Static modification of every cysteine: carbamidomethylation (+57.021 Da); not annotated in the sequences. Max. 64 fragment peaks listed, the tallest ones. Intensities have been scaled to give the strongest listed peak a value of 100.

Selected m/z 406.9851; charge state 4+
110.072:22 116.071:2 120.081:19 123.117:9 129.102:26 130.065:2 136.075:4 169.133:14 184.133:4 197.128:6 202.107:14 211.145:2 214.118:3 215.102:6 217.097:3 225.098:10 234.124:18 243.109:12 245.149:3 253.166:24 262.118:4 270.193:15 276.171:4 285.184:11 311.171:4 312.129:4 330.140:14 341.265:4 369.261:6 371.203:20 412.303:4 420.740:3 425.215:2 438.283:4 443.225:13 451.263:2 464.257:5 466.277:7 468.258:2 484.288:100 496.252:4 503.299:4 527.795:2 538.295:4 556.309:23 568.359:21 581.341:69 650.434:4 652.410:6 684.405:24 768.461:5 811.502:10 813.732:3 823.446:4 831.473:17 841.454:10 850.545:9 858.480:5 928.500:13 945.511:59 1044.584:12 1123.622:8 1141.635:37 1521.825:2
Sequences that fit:
1) LRVDPVNFKLLSHS | 99%
Modified residues: none
Calculated mass: 1623.9097 Da
Precursor mass error: +1.0 ppm
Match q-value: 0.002
Source protein: Hemoglobin subunit alpha (HBA, P01966)
Protein positions: 92-105
Protein's organism: Bos taurus
Peak annotations: y2 (243.109), y3 (330.140), y4 (443.225), y5 (556.309), y6 (684.405), y7 (831.473), y8 (945.511), y9 (1044.584), y10 (1141.635), b2 (270.193), b3 (369.261), b4 (484.288), b5 (581.341), y2-H2O (225.098), y3-H2O (312.129), y4-H2O (425.215), y5-H2O (538.295), y8-H2O++ (464.257), y10-H2O (1123.622), b2-NH3 (253.166), b4-H2O (466.277), a3 (341.265), int PV-CO (169.133), int PV (197.128), int VN (214.118), int VD (215.102), int NF-CO (234.124), int NF (262.118), int FK (276.171), int PVN (311.171), int RVD (371.203), int LLSH (451.263), int RVDP (468.258), int NFKL (503.299), Imm-H (110.072), Imm-F (120.081)

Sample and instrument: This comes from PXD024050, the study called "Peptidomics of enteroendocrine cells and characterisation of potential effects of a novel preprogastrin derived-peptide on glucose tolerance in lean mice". The sample originates from Mus musculus. Peptides analyzed as is, no protease digest. The instrument used was Q Exactive.